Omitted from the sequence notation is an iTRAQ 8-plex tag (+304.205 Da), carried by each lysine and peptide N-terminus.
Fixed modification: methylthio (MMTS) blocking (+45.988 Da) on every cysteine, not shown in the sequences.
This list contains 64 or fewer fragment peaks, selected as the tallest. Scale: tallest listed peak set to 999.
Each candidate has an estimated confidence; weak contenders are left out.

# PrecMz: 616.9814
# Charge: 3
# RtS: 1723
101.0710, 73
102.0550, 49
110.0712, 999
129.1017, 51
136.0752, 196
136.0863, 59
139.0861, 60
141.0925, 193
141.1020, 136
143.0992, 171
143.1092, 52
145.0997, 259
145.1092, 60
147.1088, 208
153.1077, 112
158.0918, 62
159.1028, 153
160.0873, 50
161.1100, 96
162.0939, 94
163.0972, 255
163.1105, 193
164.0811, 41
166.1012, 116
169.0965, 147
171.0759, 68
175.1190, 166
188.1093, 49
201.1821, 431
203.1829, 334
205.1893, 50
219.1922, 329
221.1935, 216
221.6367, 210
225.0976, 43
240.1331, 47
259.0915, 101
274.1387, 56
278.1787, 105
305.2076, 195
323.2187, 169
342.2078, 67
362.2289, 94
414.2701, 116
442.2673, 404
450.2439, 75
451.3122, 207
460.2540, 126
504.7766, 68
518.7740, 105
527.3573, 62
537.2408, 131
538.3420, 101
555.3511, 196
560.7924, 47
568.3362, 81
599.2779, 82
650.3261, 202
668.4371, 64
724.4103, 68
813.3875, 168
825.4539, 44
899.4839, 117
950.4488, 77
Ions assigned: Imm-Q 101.0710; Imm-H 110.0712; Imm-Y 136.0752; y1-NH3 158.0918; y1 175.1190; b1²⁺ 221.6367; b2²⁺ 278.1787; intact tag 305.2076; b3²⁺ 342.2078; a1 414.2701; b1 442.2673; b5²⁺ 450.2439; b6²⁺ 518.7740; a2 527.3573; y5 537.2408; b2 555.3511; y6 650.3261; y7 813.3875; b5 899.4839; y8 950.4488
Peptide: HLQTDHYLGMSSR - firm, 99%
Mods: only the fixed ones | Formula: C72[13C]7H125N24[15N]O24S | Theoretical neutral mass: 1847.9255 Da | Matched intensity: 41% | Source protein: Stromal cell-derived factor 2 (RNF13, A0A0V1IPE6) | Position in protein: 154-166 | Observed mass: 1847.922 Da | Residues the ladder does not order: T4-D5, G9-S12

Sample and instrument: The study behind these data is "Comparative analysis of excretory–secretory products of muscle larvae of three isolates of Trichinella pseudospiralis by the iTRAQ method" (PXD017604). The sample comes from Trichinella pseudospiralis. ES proteins digested enzymatically, labelled with iTRAQ (113/117 USA, 114/118 AUS, 115/119 RUS), pooled and fractionated; LC-MS/MS on Q Exactive. The sample: material: excretory-secretory products of muscle larvae; time: muscle larva stage; isolates mixed: USA, Australia, Russia (2 channels each). Digestion was done with trypsin. Instrument used: Q Exactive.